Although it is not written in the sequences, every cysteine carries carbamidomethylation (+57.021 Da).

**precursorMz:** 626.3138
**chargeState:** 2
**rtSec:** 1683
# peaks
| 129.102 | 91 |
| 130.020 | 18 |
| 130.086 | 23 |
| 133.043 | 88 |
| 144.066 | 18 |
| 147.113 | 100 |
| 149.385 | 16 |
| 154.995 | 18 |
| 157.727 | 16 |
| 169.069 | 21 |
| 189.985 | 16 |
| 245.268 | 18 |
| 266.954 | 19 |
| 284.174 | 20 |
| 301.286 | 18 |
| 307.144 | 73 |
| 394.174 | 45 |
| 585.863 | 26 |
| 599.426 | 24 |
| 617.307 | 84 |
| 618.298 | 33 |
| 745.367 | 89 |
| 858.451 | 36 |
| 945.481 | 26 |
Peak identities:
| m/z | ion |
|---|---|
| 147.11 | y1 |
| 307.14 | y2 |
| 394.17 | y3 |
| 745.37 | b6 |
| 858.45 | b7 |
| 945.48 | b8 |
| 129.10 | y1-H2O |
| 130.09 | y1-NH3 |
| 618.30 | y5-H2O |
| 617.31 | prec-H2O++ |
| 133.04 | immonium C(cam) |
Sequence: RVCTVELSCK (prob. 90%)
Intensity explained: 73%
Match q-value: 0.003
Source protein: Proteoglycan 4 (PRG4, A0A1D5Q058)
Residues: 62-71
Taxon: Macaca mulatta
Neutral mass: 1250.613 Da
Order taken from the database: R1-E6

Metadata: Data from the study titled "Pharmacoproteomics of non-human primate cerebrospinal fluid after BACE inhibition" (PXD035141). Material from Macaca mulatta was analysed. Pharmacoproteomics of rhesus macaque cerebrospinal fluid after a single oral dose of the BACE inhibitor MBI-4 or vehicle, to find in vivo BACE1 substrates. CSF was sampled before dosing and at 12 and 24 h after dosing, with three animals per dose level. Sample details: material: cerebrospinal fluid. Digest: trypsin. How were the spectra acquired? On Q Exactive, using HCD.